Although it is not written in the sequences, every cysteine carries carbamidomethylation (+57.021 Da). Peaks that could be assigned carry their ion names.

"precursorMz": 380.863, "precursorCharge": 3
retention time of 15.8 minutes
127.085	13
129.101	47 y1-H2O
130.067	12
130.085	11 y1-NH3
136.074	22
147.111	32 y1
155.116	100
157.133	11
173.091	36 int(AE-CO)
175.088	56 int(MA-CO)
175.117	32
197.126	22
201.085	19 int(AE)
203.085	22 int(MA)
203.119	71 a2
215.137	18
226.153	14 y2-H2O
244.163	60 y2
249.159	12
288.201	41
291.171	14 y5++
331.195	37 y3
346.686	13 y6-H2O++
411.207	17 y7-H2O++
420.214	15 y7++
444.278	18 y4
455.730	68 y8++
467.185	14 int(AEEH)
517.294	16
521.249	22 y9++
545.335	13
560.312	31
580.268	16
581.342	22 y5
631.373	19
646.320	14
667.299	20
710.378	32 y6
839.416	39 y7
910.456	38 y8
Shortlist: {"VMAEEHLSPK": "near certain, 99%"}
Elemental formula: C49H81N13O16S | Theoretical neutral mass: 1139.5645 Da | Intensity explained: 64% | Backbone bonds with an ion: 9 of 9 | Observed mass: 1139.567 Da | Residues the ladder does not order: none

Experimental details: enzyme=trypsin. Data were collected with HCD fragmentation on Orbitrap Exploris 480.